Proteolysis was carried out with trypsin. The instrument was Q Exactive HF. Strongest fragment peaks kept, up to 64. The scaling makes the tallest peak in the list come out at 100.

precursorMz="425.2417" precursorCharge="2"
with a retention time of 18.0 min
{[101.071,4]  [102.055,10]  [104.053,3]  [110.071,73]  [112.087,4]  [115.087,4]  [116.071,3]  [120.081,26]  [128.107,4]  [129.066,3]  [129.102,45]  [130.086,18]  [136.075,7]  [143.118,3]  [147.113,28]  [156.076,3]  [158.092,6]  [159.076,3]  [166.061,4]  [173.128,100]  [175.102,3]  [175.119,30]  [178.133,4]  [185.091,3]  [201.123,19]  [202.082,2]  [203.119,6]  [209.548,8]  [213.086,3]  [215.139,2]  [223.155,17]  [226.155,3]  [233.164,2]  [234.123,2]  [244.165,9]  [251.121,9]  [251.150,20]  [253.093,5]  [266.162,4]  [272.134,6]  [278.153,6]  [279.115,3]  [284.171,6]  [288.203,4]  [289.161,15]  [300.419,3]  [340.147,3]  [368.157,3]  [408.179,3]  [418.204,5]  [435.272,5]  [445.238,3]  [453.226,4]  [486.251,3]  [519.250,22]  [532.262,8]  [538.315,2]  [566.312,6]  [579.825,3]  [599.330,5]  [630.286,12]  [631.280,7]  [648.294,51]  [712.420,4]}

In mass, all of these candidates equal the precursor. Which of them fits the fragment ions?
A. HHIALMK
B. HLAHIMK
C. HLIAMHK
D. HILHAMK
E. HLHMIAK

Answer: C, HLIAMHK. Matches (b and y ions) = 3 for A, 5 for B, 8 for C, 6 for D and 5 for E.

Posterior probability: 0.99
Marked peaks:
| m/z | ion |
|---|---|
| 104.053 | imm M |
| 110.071 | imm H |
| 129.102 | y1-H2O |
| 130.086 | y1-NH3 |
| 147.113 | y1 |
| 223.155 | a2 |
| 251.150 | b2 |
| 266.162 | y2-H2O |
| 284.171 | y2 |
| 435.272 | b4 |
| 453.226 | int IAMH |
| 486.251 | y4 |
| 538.315 | a5 |
| 566.312 | b5 |
| 599.330 | y5 |
| 712.420 | y6 |